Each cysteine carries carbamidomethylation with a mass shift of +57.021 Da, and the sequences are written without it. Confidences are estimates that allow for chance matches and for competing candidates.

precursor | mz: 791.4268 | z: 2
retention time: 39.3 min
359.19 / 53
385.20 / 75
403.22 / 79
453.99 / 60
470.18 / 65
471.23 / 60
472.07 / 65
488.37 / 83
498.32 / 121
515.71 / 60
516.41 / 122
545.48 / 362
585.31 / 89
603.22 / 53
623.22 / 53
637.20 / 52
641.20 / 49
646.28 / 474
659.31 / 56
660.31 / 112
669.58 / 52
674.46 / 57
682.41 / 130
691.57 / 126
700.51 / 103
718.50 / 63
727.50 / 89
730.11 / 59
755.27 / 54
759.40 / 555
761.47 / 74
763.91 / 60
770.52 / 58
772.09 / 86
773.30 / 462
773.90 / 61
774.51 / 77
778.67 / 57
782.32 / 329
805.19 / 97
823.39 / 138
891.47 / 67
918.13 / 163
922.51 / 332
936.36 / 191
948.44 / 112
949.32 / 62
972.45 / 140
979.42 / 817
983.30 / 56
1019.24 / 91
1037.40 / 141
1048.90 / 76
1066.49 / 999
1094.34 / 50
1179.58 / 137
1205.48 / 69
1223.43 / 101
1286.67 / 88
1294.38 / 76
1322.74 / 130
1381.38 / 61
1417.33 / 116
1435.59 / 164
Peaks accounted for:
y3: 359.19
b4-H2O: 385.20
b4: 403.22
y4-H2O: 470.18
y4: 488.37
b5-H2O: 498.32
b5: 516.41
y5: 545.48
b6-H2O: 585.31
b6: 603.22
y6: 646.28
b7: 660.31
y13-H2O^2: 682.41
y13^2: 691.57
y7: 759.40
parent-H2O^2: 782.32
b8-H2O: 805.19
b8: 823.39
y8: 922.51
b9: 936.36
y9: 979.42
b10-H2O: 1019.24
b10: 1037.40
y10: 1066.49
b11: 1094.34
y11: 1179.58
b12-H2O: 1205.48
b12: 1223.43
b13: 1322.74
b14: 1435.59
Top hit: LSSDLSGYITGEVIK, 99%
Modified residues: none | Elemental formula: C70H116N16O25 | Theoretical neutral mass: 1580.8298 Da | Mass error: +5.9 ppm | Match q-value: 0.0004 | Neutral mass: 1580.839 Da | Residues whose order the peaks leave open: L1-S2, S3-D4

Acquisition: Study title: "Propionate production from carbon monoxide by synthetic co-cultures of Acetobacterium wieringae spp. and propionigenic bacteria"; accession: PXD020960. Species in the dataset: Acetobacterium wieringae and Anaerotignum neopropionicum DSM 3847. Cell pellets lysed in SDS buffer with sonication; 60 µg protein run shortly on SDS-PAGE, lane cut into four slices, reduced, alkylated, in-gel trypsin digested, C18 cleanup; nanoLC C18 reversed phase, LTQ-Orbitrap XL positive mode, data-dependent CID MS/MS, label-free quantitation. Recorded for this sample: strain: Acetobacterium wieringae strain JM + Anaerotignum neopropionicum DSM 3847; material: cell pellet; treatment: carbon monoxide with 20 mM acetate; medium: basal medium with 1 mM formate, 0.1 g/L yeast extract, 20 mM acetate, CO/N2/CO2 (50:30:20) headspace; time: day 15; extract: SDS lysate, in-gel trypsin digest; fraction: gel slice 3. Digestion: trypsin. The experiment used CID for fragmentation. MS2 resolution: low (0.5 m/z tolerance).